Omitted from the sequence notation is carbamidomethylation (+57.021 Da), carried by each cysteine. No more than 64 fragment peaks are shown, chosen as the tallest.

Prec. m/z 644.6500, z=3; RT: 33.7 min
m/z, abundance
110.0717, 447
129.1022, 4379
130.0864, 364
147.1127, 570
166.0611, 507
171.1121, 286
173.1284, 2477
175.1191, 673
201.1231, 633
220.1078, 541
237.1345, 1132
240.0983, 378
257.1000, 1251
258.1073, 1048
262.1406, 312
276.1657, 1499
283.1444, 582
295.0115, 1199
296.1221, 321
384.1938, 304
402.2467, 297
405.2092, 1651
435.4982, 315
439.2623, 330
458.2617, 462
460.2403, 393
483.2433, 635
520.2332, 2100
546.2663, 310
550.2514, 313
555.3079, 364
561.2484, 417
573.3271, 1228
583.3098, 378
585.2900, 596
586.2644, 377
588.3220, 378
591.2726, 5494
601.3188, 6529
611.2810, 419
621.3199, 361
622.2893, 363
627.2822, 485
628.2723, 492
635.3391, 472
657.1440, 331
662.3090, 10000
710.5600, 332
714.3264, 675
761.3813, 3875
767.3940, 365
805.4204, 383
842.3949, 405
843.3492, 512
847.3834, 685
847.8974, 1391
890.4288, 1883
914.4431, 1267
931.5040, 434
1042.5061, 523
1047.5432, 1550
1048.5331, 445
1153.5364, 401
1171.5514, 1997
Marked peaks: 175.1191 y1 | 276.1657 y2 | 405.2092 y3 | 520.2332 y4 | 591.2726 y5 | 662.3090 y6 | 761.3813 y7 | 890.4288 y8 | 201.1231 b2 | 555.3079 b5 | 914.4431 b8 | 1042.5061 b9 | 1171.5514 b10 | 767.3940 b7-18 | 384.1938 b7-18^2+ | 1153.5364 b10-18 | 173.1284 a2 | 171.1121 int(VA) | 240.0983 int(EQ-18) | 258.1073 int(EQ)
Candidate sequences:
* SIKPEETEQEVAADETR (0.90)
Matched intensity: 52%
Protein match: Target of EGR1 protein 1 (TOE1, Q96GM8)
Taxon: Homo sapiens
Residues whose order the peaks leave open: S1-I2, K3-E5, E6-E8

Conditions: organism=Homo sapiens. Fragmented using HCD.